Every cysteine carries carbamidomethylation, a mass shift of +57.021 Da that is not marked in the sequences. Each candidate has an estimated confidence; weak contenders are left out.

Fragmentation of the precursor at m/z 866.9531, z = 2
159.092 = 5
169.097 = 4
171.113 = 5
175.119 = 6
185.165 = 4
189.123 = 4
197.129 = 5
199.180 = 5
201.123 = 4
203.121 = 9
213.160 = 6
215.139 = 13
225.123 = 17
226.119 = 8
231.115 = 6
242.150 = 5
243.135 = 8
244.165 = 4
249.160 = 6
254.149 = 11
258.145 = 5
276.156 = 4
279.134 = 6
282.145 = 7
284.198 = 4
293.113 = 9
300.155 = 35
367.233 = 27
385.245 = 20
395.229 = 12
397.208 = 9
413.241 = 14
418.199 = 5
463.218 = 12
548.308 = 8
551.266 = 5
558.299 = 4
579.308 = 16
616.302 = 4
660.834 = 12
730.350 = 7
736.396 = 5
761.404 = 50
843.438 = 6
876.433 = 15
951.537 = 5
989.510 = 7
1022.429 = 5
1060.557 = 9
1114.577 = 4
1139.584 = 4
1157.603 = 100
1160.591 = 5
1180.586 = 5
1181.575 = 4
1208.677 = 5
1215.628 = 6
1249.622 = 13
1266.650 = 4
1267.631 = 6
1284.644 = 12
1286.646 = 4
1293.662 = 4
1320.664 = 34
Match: ELGIYPAIDPLESTSK
Estimated confidence: 99%
Competing matches: none
Modified residues: none
Chemical formula: C78H125N17O27
Theoretical neutral mass: 1731.8931 Da
Mass error: -0.8 ppm
Matched intensity: 61%
Backbone bonds with an ion: 9 of 15
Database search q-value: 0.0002
From protein: ATP synthase subunit beta (atpD, O67828)
Termini: one end was not made by the enzyme
Order not fixed by the main ion series: E1-L2, P10-L11, E12-K16
Peak annotations: 169.097 is int(PA), 171.113 is int(LG), 215.139 is a2, 225.123 is b2-H2O, 243.135 is b2, 282.145 is b3-H2O, 284.198 is int(LGI), 300.155 is b3, 385.245 is a4, 395.229 is b4-H2O, 397.208 is int(PAID), 413.241 is b4, 551.266 is y5, 558.299 is b5-H2O, 579.308 is y11²⁺, 660.834 is y12²⁺, 761.404 is y7, 876.433 is y8, 989.510 is y9, 1060.557 is y10, 1139.584 is y11-H2O, 1157.603 is y11, 1293.662 is b12-H2O, 1320.664 is y12

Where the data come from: The analysed material came from Aquifex aeolicus. Sample details: strain: VF5; material: cells; medium: SME mineral medium with thiosulfate under H2/CO2; time: late exponential phase; extract: total protein extract (5% SDS), S-Trap digestion. Digest: trypsin. Fragmentation was carried out by HCD, with Q Exactive as the instrument.